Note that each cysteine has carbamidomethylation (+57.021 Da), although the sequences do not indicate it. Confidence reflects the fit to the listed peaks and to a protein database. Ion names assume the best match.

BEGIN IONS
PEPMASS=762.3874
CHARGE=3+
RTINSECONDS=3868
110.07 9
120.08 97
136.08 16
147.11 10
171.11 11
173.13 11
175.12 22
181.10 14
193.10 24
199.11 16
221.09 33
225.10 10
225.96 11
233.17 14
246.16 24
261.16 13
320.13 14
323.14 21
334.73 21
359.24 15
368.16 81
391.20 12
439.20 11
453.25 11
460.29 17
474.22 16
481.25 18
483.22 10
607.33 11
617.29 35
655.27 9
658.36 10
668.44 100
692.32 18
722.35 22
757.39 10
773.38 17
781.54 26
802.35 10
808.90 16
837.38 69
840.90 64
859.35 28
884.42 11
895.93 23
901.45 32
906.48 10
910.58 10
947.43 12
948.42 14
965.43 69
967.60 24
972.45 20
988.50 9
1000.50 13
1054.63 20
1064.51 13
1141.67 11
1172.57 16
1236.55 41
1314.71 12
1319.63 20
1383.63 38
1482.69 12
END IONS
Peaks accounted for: 175.12 = y1 +R, 359.24 = y3 +AI, 668.44 = y6 +PLV, 334.73 = y6 2+, 781.54 = y7 +L, 910.58 = y8 +E, 967.60 = y9 +G, 1054.63 = y10 +S, 1141.67 = y11 +S, 225.10 = b2 +SH, 439.20 = b4 +DV, 655.27 = b6 +SE, 802.35 = b7 +F, 972.45 = b9 +GL, 110.07 = imm(H), 120.08 = imm(F)
Shortlist:
* SHDVSEFGLDGSSGELPLVAIR [very strong]
Elemental formula: C99H157N27O35 | Calculated monoisotopic mass: 2284.1335 Da | Share of listed intensity explained: 29% | Neutral mass: 2284.140 Da | Peptide ends: one end was not made by the enzyme | Residues the ladder does not order: S1-H2, D3-V4, S5-E6, G8-L9, D10-G11, P17-V19, A20-I21

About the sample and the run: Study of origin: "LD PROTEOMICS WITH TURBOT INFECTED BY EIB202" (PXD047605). The analysed material came from Scophthalmus maximus. Recorded for this sample: material: liver lipid droplets; time: 48 hours post-injection; treatment: PBS injection (control). Digest: trypsin. Spectra from Q Exactive HF, fragmentation method HCD.